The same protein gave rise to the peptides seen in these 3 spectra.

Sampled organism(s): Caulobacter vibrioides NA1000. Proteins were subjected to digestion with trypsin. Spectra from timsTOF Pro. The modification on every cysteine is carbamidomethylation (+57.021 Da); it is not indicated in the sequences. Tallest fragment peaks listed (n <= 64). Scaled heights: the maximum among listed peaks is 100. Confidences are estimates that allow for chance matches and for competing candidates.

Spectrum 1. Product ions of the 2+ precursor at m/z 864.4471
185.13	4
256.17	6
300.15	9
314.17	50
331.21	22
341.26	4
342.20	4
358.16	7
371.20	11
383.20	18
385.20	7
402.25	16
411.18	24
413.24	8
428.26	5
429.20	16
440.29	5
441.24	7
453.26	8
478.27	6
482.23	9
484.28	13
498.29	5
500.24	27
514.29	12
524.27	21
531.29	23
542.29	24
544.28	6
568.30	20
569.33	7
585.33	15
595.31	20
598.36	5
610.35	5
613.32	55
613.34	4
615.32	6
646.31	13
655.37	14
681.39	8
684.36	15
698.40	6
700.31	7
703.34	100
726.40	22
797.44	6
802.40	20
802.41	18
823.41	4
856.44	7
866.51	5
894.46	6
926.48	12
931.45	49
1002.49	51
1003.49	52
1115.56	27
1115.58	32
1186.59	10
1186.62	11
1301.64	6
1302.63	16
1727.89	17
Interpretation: LAELDALAEVGDEAGVR [very strong]
Fragment matches:
185.13	b2
256.17	internal ALA
314.17	b3
331.21	y3
371.20	internal DALA
402.25	y4
429.20	internal AELD
514.29	a5
524.27	b5-H2O
531.29	y5
542.29	b5
585.33	a6
595.31	b6-H2O
613.32	b6
646.31	y6
703.34	y7
726.40	b7
797.44	b8
802.41	y8
926.48	b9
931.45	y9
1002.49	y10
1003.49	y10 13C
1115.56	y11
1186.62	y12
1301.64	y13
1727.89	parent

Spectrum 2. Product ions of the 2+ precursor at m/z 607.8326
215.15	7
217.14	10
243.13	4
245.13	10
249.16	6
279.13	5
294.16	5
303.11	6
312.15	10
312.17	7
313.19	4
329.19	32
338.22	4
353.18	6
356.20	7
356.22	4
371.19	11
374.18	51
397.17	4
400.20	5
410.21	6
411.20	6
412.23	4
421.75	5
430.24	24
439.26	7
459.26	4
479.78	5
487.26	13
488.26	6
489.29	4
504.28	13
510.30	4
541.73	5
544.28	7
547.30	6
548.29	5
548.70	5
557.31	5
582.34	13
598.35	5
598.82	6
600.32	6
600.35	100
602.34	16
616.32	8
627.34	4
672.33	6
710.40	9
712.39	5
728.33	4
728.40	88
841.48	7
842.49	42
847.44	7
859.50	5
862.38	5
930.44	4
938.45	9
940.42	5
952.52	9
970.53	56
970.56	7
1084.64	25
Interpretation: MIELQGLTPGR [very strong]
Fragment matches:
217.14	a2
243.13	internal IE
245.13	b2
312.17	y3-NH3
329.19	y3
353.18	internal ELQ-H2O
356.22	internal IEL
371.19	internal ELQ
374.18	b3
412.23	y4-H2O
430.24	y4
459.26	a4
487.26	b4
582.34	y6-H2O
598.82	parent-H2O(2+)
600.35	y6
672.33	b6
710.40	y7-H2O
728.40	y7
841.48	y8
952.52	y9-H2O
970.53	y9

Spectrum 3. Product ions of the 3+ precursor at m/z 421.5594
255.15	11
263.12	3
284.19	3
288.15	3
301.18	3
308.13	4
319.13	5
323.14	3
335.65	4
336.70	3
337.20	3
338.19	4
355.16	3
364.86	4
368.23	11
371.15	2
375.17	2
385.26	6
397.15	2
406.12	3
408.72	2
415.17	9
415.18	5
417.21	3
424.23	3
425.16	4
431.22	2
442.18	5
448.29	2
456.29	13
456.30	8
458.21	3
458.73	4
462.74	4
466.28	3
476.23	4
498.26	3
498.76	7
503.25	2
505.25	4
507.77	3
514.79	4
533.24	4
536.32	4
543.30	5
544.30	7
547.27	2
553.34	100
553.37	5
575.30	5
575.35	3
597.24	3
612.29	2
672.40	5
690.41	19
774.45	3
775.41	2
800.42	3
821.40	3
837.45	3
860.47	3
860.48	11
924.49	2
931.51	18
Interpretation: LGPASM(ox)HPALPR [very strong]
Fragment matches:
255.15	y2-NH3
337.20	y6-NH3(2+)
364.86	y10(3+)
368.23	y3-NH3
385.26	y3
456.29	y4
462.74	y8(2+)
498.26	y9(2+)
536.32	y5-NH3
543.30	y11-CH4SO(2+)
553.34	y5
575.30	y11(2+)
690.41	y6
837.45	y7
860.48	y8-CH4SO
931.51	y9-CH4SO

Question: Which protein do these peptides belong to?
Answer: UDP-N-acetylglucosamine 4,6-dehydratase/UDP-D-quinovosamine 4-dehydrogenase (CCNA_03316, A0A0H3CEK5).

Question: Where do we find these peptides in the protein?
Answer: LGPASMHPALPR (132-143), MIELQGLTPGR (527-537), LAELDALAEVGDEAGVR (587-603).

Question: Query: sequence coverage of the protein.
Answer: 40 out of 627 residues (6%).